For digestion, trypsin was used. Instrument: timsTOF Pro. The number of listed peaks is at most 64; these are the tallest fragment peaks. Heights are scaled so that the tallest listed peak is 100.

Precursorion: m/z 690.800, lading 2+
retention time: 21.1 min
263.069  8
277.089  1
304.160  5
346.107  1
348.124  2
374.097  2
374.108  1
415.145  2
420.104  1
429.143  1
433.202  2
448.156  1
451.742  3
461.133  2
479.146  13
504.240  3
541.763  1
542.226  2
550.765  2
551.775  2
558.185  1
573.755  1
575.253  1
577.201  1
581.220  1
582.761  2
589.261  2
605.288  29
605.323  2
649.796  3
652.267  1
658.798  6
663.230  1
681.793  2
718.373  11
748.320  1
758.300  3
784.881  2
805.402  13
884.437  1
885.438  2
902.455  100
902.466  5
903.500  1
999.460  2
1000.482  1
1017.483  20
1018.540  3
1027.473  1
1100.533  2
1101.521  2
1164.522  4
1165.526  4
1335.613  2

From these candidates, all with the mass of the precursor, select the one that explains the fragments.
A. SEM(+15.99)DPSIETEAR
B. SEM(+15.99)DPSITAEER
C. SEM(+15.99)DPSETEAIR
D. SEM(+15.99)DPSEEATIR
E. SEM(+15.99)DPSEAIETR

B fits best. b and y ion matches: 9 for A, 12 for B, 8 for C, 8 for D and 8 for E.

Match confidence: 99%
Fragment matches:
- 263.069: internal M(+15.99)D
- 304.160: y2
- 346.107: b3-H2O
- 415.145: b4-CH4SO
- 433.202: y3
- 461.133: b4-H2O
- 479.146: b4
- 504.240: y4
- 550.765: y10-CH4SO++
- 558.185: b5-H2O
- 573.755: y10-H2O++
- 582.761: y10++
- 605.288: y5
- 658.798: p-CH4SO++
- 663.230: b6
- 681.793: p-H2O++
- 718.373: y6
- 758.300: b7-H2O
- 805.402: y7
- 884.437: y8-H2O
- 885.438: y8-NH3
- 902.455: y8
- 999.460: y9-H2O
- 1017.483: y9
- 1164.522: y10
- 1165.526: y10 13C